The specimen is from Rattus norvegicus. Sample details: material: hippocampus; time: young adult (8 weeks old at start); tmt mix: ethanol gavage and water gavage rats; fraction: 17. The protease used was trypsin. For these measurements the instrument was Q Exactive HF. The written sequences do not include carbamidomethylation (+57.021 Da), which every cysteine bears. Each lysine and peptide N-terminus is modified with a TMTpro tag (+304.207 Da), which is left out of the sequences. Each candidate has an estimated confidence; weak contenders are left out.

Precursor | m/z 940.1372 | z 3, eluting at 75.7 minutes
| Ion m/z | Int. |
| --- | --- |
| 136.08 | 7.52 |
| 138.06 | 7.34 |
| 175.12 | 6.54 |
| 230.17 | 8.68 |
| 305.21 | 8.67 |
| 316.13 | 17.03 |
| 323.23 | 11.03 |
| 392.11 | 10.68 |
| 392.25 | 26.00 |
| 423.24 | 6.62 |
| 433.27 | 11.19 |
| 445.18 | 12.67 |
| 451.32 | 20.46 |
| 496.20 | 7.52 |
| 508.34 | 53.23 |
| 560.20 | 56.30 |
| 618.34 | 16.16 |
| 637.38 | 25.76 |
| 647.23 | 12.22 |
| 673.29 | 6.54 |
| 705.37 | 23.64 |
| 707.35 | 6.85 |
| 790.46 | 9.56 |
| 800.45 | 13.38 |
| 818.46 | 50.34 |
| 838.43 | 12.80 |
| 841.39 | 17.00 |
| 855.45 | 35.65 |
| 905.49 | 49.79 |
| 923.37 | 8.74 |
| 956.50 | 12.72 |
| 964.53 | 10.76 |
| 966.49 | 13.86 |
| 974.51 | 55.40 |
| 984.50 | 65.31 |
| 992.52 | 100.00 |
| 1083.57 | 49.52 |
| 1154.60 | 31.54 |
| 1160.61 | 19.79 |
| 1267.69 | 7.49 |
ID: SPESLSSPAM[Oxidation]EDLAVEW[Dioxidation]EGK
Posterior probability: 90%
Modifications: oxidation on M10 and dioxidation on W17; Calculated mass: 2817.3876 Da; Precursor error: +0.8 ppm; Intensity explained: 87%; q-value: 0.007; Observed mass: 2817.390 Da; Residues the ladder does not order: P2-E3, P8-A9, M10-D12
Interpreted peaks:
b7+: 992.52
y5+: 984.50
int. PAM[Oxidation]ED: 560.20
b7-H2O+: 974.51
y2+: 508.34
b5+: 818.46
b6+: 905.49
y6+: 1083.57
y4+: 855.45
y7+: 1154.60
b1+: 392.25
y3+: 637.38
b4+: 705.37
y1+: 451.32
b9+: 1160.61
int. PAM[Oxidation]: 316.13
b3+: 618.34
y5-H2O+: 966.49
b5-H2O+: 800.45
y4-NH3+: 838.43
int. PAM[Oxidation]E: 445.18
a7+: 964.53
int. M[Oxidation]ED: 392.11
a5+: 790.46
intact tag: 305.21
y8+: 1267.69
int. PAM[Oxidation]EDL: 673.29